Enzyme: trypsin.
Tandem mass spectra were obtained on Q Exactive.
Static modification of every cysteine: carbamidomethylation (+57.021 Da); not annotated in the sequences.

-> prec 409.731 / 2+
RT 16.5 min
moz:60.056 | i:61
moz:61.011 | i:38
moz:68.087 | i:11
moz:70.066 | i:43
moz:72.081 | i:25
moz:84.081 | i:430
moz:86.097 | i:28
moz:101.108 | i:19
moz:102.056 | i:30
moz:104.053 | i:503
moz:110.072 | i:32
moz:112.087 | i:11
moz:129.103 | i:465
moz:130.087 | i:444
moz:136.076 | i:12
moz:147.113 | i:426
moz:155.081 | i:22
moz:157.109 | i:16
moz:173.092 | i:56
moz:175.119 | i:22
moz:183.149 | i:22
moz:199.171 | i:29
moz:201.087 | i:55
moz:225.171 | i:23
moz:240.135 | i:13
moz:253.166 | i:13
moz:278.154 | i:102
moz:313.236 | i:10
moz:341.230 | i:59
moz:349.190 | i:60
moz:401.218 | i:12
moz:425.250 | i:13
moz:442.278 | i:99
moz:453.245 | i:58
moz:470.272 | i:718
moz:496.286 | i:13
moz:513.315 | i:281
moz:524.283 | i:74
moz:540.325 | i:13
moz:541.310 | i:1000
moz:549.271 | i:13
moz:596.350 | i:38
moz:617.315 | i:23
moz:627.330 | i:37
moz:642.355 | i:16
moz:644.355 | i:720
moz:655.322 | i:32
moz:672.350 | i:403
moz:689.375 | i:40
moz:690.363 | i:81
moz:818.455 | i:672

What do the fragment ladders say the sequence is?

With a charge of 2+, the precursor at m/z 409.731 amounts to 817.447 Da as a neutral molecule.

In the y series, reading runs from the C-terminus and begins at water plus a proton (19.018):
y1 147.113: +128.095 = K
y2 278.154: +131.041 = M
y3 349.190: +71.036 = A
y5 549.271: +200.081 = maybe A + E; order not shown
Remaining mass between the last y ion and MH+: 269.18 = maybe L/I + R; order not shown

b ladder as read from the N-terminus, with a proton (1.007) as the base:
b? 341.230: +340.223 = a gap (residues unknown)
b? 470.272: +129.042 = E
b? 541.310: +71.038 = A
b? 672.350: +131.040 = M
End of the b ladder to MH+ - H2O: 128.09 = K

Across the two ladders, b 341.230 to the complement of y 549.271: 71.04 = A

The steps fix [269.18]AEAMK, where a mass stands for residues that they leave open.

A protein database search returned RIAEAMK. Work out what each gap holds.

RI accounts for the 269.18 gap (calc. 269.185).
Whole peptide: calculated 817.448 Da, measured 817.447.

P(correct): 99%
Ion assignments:
m/z 147.113: y1
m/z 278.154: y2
m/z 349.190: y3
m/z 549.271: y5
m/z 341.230: b3
m/z 470.272: b4
m/z 541.310: b5
m/z 672.350: b6
m/z 129.103: y1-H2O
m/z 130.087: y1-NH3
m/z 253.166: b2-NH3
m/z 453.245: b4-NH3
m/z 524.283: b5-NH3
m/z 655.322: b6-NH3
m/z 313.236: a3
m/z 442.278: a4
m/z 513.315: a5
m/z 644.355: a6
m/z 401.218: precursor-NH3^2+
m/z 818.455: precursor
m/z 173.092: int AE-CO
m/z 201.087: int AE
m/z 84.081: Imm-K-NH3
m/z 86.097: Imm-L/I
m/z 101.108: Imm-K
m/z 102.056: Imm-E
m/z 104.053: Imm-M
m/z 112.087: Imm-R-NH3